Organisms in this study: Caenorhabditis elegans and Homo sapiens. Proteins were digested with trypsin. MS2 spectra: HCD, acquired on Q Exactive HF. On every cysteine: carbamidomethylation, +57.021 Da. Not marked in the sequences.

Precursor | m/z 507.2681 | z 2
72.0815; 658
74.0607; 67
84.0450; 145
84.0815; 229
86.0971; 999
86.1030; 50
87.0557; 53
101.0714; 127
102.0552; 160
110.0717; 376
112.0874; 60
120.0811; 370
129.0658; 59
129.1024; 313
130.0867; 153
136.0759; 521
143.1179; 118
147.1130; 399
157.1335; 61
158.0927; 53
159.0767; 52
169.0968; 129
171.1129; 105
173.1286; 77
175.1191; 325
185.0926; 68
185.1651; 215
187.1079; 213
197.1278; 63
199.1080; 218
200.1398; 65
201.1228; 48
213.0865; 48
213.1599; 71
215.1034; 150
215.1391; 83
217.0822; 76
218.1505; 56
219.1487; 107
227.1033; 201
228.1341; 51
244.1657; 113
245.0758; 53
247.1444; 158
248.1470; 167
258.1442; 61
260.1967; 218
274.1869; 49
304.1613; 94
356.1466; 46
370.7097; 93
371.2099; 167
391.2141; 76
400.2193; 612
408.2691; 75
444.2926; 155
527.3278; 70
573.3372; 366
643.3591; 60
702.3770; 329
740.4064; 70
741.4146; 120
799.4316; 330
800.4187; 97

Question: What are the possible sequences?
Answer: {"VDPEEGLVR": "confident"}

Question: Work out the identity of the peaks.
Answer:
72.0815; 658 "V immonium"
74.0607; 67 "?"
84.0450; 145 "E-H2O immonium"
84.0815; 229 "?"
86.0971; 999 "L/I immonium"
86.1030; 50 "?"
87.0557; 53 "?"
101.0714; 127 "?"
102.0552; 160 "E immonium"
110.0717; 376 "?"
112.0874; 60 "R-NH3 immonium"
120.0811; 370 "?"
129.0658; 59 "?"
129.1024; 313 "?"
130.0867; 153 "?"
136.0759; 521 "?"
143.1179; 118 "?"
147.1130; 399 "?"
157.1335; 61 "?"
158.0927; 53 "y1-NH3"
159.0767; 52 "?"
169.0968; 129 "?"
171.1129; 105 "?"
173.1286; 77 "?"
175.1191; 325 "y1"
185.0926; 68 "?"
185.1651; 215 "?"
187.1079; 213 "a2"
197.1278; 63 "?"
199.1080; 218 "?"
200.1398; 65 "?"
201.1228; 48 "?"
213.0865; 48 "?"
213.1599; 71 "?"
215.1034; 150 "b2"
215.1391; 83 "?"
217.0822; 76 "?"
218.1505; 56 "?"
219.1487; 107 "?"
227.1033; 201 "?"
228.1341; 51 "?"
244.1657; 113 "?"
245.0758; 53 "?"
247.1444; 158 "?"
248.1470; 167 "?"
258.1442; 61 "?"
260.1967; 218 "?"
274.1869; 49 "y2"
304.1613; 94 "?"
356.1466; 46 "internal PEE"
370.7097; 93 "?"
371.2099; 167 "?"
391.2141; 76 "y7-H2O 2+"
400.2193; 612 "y7 2+"
408.2691; 75 "?"
444.2926; 155 "y4"
527.3278; 70 "?"
573.3372; 366 "y5"
643.3591; 60 "?"
702.3770; 329 "y6"
740.4064; 70 "?"
741.4146; 120 "?"
799.4316; 330 "y7"
800.4187; 97 "?"

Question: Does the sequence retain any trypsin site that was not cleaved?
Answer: Missed sites: 0.

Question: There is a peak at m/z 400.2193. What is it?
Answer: Peak at m/z 400.2193, assigned y7 2+: the last 7 residues (PEEGLVR), charge 2+.